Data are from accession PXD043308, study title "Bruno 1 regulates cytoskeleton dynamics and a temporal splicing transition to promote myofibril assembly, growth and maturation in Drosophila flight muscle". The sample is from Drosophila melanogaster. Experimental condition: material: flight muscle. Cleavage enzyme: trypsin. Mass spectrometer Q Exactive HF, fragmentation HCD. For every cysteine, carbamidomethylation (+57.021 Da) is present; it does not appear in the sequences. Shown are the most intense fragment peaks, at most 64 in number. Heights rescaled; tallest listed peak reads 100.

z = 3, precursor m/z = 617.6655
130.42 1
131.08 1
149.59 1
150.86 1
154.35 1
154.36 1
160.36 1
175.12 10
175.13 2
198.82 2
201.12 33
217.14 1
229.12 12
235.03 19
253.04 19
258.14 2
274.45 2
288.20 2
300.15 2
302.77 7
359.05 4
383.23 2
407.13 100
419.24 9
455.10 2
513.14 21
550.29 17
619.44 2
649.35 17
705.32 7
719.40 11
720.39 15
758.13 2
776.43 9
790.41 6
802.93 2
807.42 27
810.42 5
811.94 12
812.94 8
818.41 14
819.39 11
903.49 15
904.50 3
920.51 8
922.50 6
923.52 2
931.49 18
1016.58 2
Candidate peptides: unidentified